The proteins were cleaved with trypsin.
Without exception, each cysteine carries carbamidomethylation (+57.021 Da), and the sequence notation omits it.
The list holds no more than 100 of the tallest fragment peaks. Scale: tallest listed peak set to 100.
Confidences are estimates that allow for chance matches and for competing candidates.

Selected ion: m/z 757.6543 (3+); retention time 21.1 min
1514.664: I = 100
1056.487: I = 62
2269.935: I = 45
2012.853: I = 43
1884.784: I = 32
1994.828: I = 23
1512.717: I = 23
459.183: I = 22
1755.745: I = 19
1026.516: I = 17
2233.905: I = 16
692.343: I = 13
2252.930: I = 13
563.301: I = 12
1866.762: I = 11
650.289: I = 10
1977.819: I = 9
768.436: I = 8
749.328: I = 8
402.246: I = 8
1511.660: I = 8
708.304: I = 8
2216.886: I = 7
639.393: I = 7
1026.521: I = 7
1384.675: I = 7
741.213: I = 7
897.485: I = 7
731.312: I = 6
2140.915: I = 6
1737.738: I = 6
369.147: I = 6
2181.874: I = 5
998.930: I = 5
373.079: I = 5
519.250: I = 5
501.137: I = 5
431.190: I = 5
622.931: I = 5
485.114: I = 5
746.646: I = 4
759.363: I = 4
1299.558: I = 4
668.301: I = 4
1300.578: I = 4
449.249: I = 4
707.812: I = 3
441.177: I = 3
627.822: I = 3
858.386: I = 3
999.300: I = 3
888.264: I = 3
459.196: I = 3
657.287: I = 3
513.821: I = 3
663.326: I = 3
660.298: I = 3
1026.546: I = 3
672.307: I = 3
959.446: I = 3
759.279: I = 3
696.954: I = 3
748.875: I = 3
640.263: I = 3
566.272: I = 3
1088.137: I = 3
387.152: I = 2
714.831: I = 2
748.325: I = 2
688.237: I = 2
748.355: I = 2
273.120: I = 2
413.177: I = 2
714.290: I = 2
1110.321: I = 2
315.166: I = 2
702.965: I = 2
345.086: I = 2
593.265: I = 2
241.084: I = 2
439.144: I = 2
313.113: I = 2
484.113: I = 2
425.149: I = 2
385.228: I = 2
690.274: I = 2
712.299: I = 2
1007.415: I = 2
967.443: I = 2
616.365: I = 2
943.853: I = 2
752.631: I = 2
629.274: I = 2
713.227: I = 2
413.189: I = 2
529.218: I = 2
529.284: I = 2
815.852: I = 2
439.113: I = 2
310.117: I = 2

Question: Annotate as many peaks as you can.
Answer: y6 = 639.393 | y7 = 768.436 | y8 = 897.485 | y8²⁺ = 449.249 | y9 = 1026.521 | y10²⁺ = 563.301 | y11²⁺ = 627.822 | y12²⁺ = 692.343 | y13 = 1512.717 | y14 = 1755.745 | y15 = 1884.784 | y16 = 2012.853 | b3 = 387.152 | b6 = 888.264 | y13-NH3²⁺ = 748.355 | y14-H2O = 1737.738 | y15-H2O = 1866.762 | y16-H2O = 1994.828 | b2-H2O = 241.084 | b3-H2O = 369.147 | b5-H2O = 741.213 | b7-H2O = 999.300 | int QEY[Phospho] = 501.137

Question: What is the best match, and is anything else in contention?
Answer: EEQEY[Phospho]EEEVEEEPRPAAK - 99%

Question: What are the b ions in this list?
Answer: b3 and b6.

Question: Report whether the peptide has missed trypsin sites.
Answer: Zero missed sites.

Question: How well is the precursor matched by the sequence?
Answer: Calc. m/z 757.6494, error +6.5 ppm.

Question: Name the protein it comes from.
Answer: Band 4.1-like protein 2 (EPB41L2, O43491), residues 769 to 786.